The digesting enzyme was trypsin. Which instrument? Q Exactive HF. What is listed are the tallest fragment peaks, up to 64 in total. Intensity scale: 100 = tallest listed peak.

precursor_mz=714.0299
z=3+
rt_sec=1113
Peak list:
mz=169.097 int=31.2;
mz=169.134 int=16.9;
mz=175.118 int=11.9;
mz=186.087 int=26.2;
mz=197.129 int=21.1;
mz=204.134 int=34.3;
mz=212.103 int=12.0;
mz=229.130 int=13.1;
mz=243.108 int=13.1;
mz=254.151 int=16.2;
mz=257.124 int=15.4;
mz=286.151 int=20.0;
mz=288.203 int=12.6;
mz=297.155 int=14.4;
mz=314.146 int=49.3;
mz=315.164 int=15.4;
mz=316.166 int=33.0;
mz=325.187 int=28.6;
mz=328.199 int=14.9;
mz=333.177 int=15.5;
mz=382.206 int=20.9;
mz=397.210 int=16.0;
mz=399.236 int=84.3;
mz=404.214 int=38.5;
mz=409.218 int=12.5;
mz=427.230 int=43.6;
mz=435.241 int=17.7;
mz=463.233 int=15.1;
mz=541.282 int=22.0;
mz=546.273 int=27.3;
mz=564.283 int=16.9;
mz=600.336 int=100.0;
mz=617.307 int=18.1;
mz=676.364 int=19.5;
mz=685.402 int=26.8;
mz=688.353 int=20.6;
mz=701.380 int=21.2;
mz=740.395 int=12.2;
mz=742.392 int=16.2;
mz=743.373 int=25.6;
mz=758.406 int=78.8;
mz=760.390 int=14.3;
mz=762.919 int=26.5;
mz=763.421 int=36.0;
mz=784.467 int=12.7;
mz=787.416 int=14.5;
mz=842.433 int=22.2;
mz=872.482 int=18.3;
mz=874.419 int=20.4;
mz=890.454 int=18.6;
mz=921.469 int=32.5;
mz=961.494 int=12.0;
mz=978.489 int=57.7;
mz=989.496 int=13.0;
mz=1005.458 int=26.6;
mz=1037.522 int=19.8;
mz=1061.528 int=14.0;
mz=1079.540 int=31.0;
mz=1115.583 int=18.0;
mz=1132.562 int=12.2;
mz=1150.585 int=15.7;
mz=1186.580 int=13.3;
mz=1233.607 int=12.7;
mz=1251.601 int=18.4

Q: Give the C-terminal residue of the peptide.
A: K, lysine.

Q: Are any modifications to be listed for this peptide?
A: No modification to report.

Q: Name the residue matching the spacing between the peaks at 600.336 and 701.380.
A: The step is 101.044; threonine (T) has residue mass 101.048 and matches it.

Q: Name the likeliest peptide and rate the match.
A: {"AGGAGIPAFFTATGYGTPVAEGK": "confident, 99%"}

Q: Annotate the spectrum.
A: [(204.134, "y2"), (333.177, "y3"), (404.214, "y4"), (600.336, "y6"), (701.380, "y7"), (758.406, "y8"), (921.469, "y9"), (978.489, "y10"), (1079.540, "y11"), (1150.585, "y12"), (186.087, "b3"), (257.124, "b4"), (314.146, "b5"), (427.230, "b6"), (742.392, "b9"), (315.164, "y3-H2O"), (740.395, "y8-H2O"), (1132.562, "y12-H2O"), (1233.607, "y13-H2O"), (617.307, "y13-H2O 2+"), (409.218, "b6-H2O"), (229.130, "a4"), (286.151, "a5"), (399.236, "a6"), (169.097, "internal-PA"), (169.134, "internal-PV-CO"), (197.129, "internal-PV"), (243.108, "internal-GGAG"), (316.166, "internal-PAF"), (397.210, "internal-PVAE"), (463.233, "internal-PAFF"), (564.283, "internal-PAFFT")]

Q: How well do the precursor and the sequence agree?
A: Calc. m/z 714.0285, error +2.0 ppm.

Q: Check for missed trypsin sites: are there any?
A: Missed sites: 0.

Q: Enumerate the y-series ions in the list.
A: y2, y3, y4, y6, y7, y8, y9, y10, y11 and y12.

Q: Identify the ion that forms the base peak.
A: mz=600.336; ion=y6; description=the last 6 residues (PVAEGK), charge 1+